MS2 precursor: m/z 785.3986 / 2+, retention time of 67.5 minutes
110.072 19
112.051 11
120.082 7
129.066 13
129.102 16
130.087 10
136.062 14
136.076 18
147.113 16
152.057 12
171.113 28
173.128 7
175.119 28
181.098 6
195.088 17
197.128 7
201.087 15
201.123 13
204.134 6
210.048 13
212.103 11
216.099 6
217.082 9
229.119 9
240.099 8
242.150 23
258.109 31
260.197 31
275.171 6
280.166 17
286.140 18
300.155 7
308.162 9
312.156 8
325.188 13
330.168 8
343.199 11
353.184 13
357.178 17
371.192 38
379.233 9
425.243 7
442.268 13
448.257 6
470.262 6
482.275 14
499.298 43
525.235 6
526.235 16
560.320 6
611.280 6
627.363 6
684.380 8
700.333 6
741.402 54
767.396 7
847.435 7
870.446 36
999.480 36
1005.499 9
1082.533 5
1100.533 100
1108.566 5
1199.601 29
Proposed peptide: LGAEVTEEGGQPNIR (near certain)
Elemental formula: C65H108N20O25
Explained intensity: 65%
Backbone bonds with an ion: 11 of 14
From protein: Myelin regulatory factor homolog 2 (myrf-2, D9PTN5)
Protein's organism: Caenorhabditis elegans
Order not shown by the fragments: L1-G2, P12-I14
Fragment annotation: 129.066: int(GA); 171.113: b2+; 173.128: int(VT-CO); 175.119: y1+; 201.087: int(AE); 201.123: int(VT); 212.103: int(PN); 229.119: int(EV); 240.099: int(GAE-H2O); 242.150: b3+; 258.109: int(GAE); 300.155: int(AEV); 312.156: int(EVT-H2O); 325.188: int(PNI); 330.168: int(EVT); 343.199: a4+; 353.184: b4-H2O+; 357.178: int(GAEV); 371.192: b4+; 442.268: a5+; 470.262: b5+; 482.275: y4-NH3+; 499.298: y4+; 627.363: y5+; 684.380: y6+; 741.402: y7+; 870.446: y8+; 999.480: y9+; 1082.533: y10-H2O+; 1100.533: y10+; 1199.601: y11+

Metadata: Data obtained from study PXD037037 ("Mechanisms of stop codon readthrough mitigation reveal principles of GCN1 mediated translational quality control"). Organisms in this study: Caenorhabditis elegans and Homo sapiens. Cleavage enzyme: trypsin. Acquisition: HCD on Q Exactive HF.